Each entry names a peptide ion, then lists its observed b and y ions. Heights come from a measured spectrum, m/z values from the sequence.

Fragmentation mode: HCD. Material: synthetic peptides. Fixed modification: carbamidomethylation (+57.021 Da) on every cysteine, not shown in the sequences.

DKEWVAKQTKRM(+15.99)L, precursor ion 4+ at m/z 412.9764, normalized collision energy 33
(132.102 93) <y1>
(187.090 41) <b3 2+>
(244.129 223) <b2>
(279.137 26) <y2>
(280.129 103) <b4 2+>
(282.170 13) <y4 2+>
(307.516 13) <y7 3+>
(329.663 6) <b5 2+>
(331.195 96) <y8 3+>
(332.694 21) <y5 2+>
(364.218 254) <y9 3+>
(373.172 326) <b3>
(396.723 137) <y6 2+>
(426.245 44) <y10 3+>
(435.238 112) <y3>
(457.589 32) <b11 3+>
(460.771 369) <y7 2+>
(469.259 39) <y11 3+>
(493.259 8) <b8 2+>
(496.289 999) <y8 2+>
(511.957 38) <y12 3+>
(545.824 237) <y9 2+>
(559.251 354) <b4>
(638.863 40) <y10 2+>
(658.320 33) <b5>
(664.381 132) <y5>
(703.385 11) <y11 2+>
(792.440 145) <y6>
(920.535 10) <y7>
(991.572 5) <y8>

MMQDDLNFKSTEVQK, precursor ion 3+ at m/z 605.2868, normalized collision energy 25
(147.113 21) <y1>
(263.088 159) <b2>
(275.171 18) <y2>
(374.240 18) <y3>
(391.147 35) <b3>
(410.232 6) <y7 2+>
(483.766 16) <y8 2+>
(503.282 5) <y4>
(506.174 4) <b4>
(540.788 25) <y9 2+>
(597.330 52) <y10 2+>
(604.330 10) <y5>
(621.201 5) <b5>
(654.843 71) <y11 2+>
(691.362 60) <y6>
(712.357 319) <y12 2+>
(720.810 3) <b12 2+>
(776.386 999) <y13 2+>
(819.457 22) <y7>
(841.906 501) <y14 2+>
(848.328 4) <b7>
(966.525 17) <y8>
(995.396 4) <b8>
(1080.568 12) <y9>
(1193.652 5) <y10>

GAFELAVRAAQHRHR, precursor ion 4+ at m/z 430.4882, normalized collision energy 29
(129.066 56) <b2>
(175.119 59) <y1>
(234.643 2) <y3 2+>
(276.134 9) <b3>
(303.173 3) <y4 2+>
(312.178 9) <y2>
(344.529 5) <y8 3+>
(367.202 1) <y5 2+>
(377.552 9) <y9 3+>
(401.231 56) <y10 3+>
(402.720 2) <y6 2+>
(405.177 3) <b4>
(438.239 9) <y7 2+>
(438.925 331) <y11 3+>
(468.279 1) <y3>
(469.925 2) <b13 3+>
(481.940 553) <y12 3+>
(516.290 3) <y8 2+>
(530.962 999) <y13 3+>
(554.641 10) <y14 3+>
(565.824 3) <y9 2+>
(601.342 10) <y10 2+>
(657.884 15) <y11 2+>
(722.406 6) <y12 2+>
(875.471 1) <y7>
(986.542 1) <b10>

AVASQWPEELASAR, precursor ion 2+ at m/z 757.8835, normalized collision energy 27
(171.113 131) <b2>
(175.119 15) <y1>
(242.150 102) <b3>
(246.156 14) <y2>
(329.182 47) <b4>
(333.188 41) <y3>
(404.225 46) <y4>
(436.727 36) <y8 2+>
(457.241 78) <b5>
(517.309 39) <y5>
(529.767 66) <y9 2+>
(593.796 11) <y10 2+>
(637.312 12) <y11 2+>
(643.320 136) <b6>
(646.352 28) <y6>
(672.831 16) <y12 2+>
(722.365 3) <y13 2+>
(740.373 13) <b7>
(775.394 33) <y7>
(869.415 2) <b8>
(872.447 999) <y8>
(998.458 4) <b9>
(1058.526 335) <y9>
(1111.542 4) <b10>
(1182.579 3) <b11>
(1186.585 54) <y10>
(1273.617 58) <y11>
(1344.654 49) <y12>

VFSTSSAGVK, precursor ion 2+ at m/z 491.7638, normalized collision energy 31
(147.113 85) <y1>
(246.181 12) <y2>
(247.144 216) <b2>
(303.203 40) <y3>
(325.179 9) <y7 2+>
(334.176 20) <b3>
(374.240 23) <y4>
(442.230 24) <y9 2+>
(461.272 25) <y5>
(548.304 97) <y6>
(649.352 140) <y7>
(680.325 46) <b7>
(736.384 999) <y8>
(883.452 202) <y9>

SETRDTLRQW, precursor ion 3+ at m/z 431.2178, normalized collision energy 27
(205.097 39) <y1>
(217.082 95) <b2>
(237.619 5) <b4 2+>
(295.132 7) <b5 2+>
(333.156 7) <y2>
(345.656 5) <b6 2+>
(474.231 11) <b4>
(480.249 47) <b8 2+>
(487.762 25) <y7 2+>
(489.257 86) <y3>
(538.286 999) <y8 2+>
(544.278 67) <b9 2+>
(589.258 13) <b5>
(602.341 49) <y4>
(602.807 262) <y9 2+>
(690.305 30) <b6>
(703.389 19) <y5>
(818.416 17) <y6>

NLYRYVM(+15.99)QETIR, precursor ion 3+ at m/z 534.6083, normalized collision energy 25
(175.119 18) <y1>
(228.134 105) <b2>
(274.153 4) <b4 2+>
(288.203 8) <y2>
(323.680 9) <y5 2+>
(355.685 10) <b5 2+>
(389.251 74) <y3>
(391.198 12) <b3>
(397.197 38) <y6 2+>
(405.219 7) <b6 2+>
(446.731 13) <y7 2+>
(478.737 16) <b7 2+>
(518.293 65) <y4>
(528.263 3) <y8 2+>
(542.766 5) <b8 2+>
(547.299 7) <b4>
(606.314 96) <y9 2+>
(646.352 111) <y5>
(657.811 1) <b10 2+>
(687.845 999) <y10 2+>
(710.362 19) <b5>
(744.387 69) <y11 2+>
(793.387 59) <y6>
(809.430 24) <b6>
(892.456 5) <y7>
(956.466 14) <b7>
(1055.519 2) <y8>
(1084.524 1) <b8>